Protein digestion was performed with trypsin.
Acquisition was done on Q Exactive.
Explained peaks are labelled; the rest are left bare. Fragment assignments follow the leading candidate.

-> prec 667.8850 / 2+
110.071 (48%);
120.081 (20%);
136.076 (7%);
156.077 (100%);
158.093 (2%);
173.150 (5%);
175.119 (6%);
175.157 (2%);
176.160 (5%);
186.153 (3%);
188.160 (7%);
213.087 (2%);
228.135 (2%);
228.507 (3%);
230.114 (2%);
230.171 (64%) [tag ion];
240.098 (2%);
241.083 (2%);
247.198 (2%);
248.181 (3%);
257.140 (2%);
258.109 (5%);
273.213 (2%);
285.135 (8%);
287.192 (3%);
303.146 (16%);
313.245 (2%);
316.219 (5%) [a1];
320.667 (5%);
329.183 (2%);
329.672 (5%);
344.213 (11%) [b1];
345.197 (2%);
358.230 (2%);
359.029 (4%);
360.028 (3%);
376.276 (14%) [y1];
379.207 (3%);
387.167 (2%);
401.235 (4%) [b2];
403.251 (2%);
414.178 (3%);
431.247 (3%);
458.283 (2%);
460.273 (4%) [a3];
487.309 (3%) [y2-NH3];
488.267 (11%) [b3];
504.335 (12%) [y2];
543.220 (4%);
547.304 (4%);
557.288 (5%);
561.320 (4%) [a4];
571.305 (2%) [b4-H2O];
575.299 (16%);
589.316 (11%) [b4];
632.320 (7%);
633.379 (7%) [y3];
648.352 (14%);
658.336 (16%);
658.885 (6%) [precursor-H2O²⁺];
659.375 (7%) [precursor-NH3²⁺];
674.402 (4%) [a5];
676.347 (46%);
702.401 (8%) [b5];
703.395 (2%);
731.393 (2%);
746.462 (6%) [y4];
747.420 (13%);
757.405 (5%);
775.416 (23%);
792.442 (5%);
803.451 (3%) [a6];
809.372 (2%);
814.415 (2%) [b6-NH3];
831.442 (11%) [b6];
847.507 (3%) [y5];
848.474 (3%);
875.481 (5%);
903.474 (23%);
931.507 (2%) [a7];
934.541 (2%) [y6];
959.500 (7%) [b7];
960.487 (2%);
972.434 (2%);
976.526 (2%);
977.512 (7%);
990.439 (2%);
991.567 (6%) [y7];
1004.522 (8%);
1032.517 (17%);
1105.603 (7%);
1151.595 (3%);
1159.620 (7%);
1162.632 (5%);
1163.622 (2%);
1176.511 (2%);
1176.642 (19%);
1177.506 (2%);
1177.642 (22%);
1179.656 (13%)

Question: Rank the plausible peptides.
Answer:
- [TMT6plex]-NGSTLEQK[TMT6plex] | confident, 99%